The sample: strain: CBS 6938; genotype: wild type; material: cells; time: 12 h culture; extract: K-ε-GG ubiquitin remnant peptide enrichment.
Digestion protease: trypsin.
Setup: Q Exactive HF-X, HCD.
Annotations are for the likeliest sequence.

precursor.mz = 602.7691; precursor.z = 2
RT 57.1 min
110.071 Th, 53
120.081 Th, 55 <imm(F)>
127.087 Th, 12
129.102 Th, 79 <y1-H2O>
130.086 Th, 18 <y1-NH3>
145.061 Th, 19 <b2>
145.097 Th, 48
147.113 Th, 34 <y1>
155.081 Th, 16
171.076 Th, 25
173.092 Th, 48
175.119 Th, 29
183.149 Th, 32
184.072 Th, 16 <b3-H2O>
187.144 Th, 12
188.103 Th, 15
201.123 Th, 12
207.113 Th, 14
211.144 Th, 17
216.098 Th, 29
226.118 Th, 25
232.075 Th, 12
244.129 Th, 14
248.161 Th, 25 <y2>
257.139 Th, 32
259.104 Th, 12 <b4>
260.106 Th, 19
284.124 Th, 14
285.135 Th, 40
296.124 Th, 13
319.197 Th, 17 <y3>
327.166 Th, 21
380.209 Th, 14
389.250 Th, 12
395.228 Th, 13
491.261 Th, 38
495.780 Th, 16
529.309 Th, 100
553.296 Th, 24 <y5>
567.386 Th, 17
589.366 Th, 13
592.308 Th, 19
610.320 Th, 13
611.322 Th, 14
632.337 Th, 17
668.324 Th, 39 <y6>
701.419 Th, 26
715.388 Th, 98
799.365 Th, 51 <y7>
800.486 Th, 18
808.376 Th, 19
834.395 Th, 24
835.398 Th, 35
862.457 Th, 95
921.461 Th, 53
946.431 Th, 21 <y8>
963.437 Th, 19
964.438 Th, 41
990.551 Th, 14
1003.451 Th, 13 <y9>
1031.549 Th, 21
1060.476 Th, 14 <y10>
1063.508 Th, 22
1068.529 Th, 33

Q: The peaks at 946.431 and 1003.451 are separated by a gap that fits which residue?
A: The peaks are 57.020 apart, matching glycine (G) with residue mass 57.021.

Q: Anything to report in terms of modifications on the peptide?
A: No modifications to list.

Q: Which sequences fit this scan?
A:
1. GSGGFMDYAATK, probability 0.99
Probably co-isolated: TAAC[Carbamidomethyl]VVLQDVK [z=2] - 173.09 -> b2; 244.13 -> b3; 701.42 -> y6; 800.49 -> y7; 1031.55 -> y9